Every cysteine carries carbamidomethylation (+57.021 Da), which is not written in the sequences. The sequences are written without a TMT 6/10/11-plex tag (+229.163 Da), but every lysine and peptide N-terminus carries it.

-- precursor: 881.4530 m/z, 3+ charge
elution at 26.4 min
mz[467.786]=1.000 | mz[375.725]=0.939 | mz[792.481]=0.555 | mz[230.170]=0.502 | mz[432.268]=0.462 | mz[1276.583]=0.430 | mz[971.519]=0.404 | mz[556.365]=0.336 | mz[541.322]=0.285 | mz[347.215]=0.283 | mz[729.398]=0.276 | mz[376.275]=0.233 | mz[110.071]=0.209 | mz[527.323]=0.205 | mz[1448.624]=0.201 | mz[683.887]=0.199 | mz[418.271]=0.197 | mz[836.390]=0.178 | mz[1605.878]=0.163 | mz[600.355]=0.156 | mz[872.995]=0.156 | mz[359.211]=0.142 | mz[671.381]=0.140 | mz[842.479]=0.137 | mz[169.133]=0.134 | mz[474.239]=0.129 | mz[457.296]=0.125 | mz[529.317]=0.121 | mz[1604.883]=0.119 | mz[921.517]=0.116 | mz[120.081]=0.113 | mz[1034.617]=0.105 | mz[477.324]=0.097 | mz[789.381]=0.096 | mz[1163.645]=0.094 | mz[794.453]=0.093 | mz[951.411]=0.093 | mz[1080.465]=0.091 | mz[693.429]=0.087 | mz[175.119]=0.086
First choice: GVAVHGLAFIGDPVEDSEATICR 99%
PTMs: only the fixed ones; Share of listed intensity explained: 59%; Backbone bonds with an ion: 13 of 22; Protein's organism: Qipengyuania flava
What each peak is:
- 110.071: H immonium
- 120.081: F immonium
- 175.119: y1+
- 230.170: tag ion
- 347.215: b5++
- 375.725: b6++
- 432.268: b7++
- 457.296: b3+
- 467.786: b8++
- 541.322: b9++
- 556.365: b4+
- 683.887: b12++
- 693.429: b5+
- 836.390: y7+
- 951.411: y8+
- 1080.465: y9+
- 1276.583: y11+
- 1448.624: y13+
Probably co-isolated: EGLAELEPAFTK, charge 2, m/z 882.00; its peaks: y1+ 376.275, y2+ 477.324, b3+ 529.317, b4+ 600.355, b5+ 729.398, y5+ 792.481, b6+ 842.479, y6+ 921.517, b7+ 971.519, y8+ 1163.645

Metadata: The analysed material came from Qipengyuania flava. Cells lysed in 8 M urea with sonication, reduced, alkylated and digested with trypsin; TMT labelled; high-pH reversed-phase fractionation into 18 fractions; nanoLC-MS/MS on a Q Exactive Plus with an EASY-nLC 1000. Conditions of this sample: strain: 21-3; genome: CP032228; material: cells; genotype: wild type; medium: 2216E marine broth in artificial seawater. Protease for the digest: trypsin. Instrument = Q Exactive Plus; fragmentation = HCD.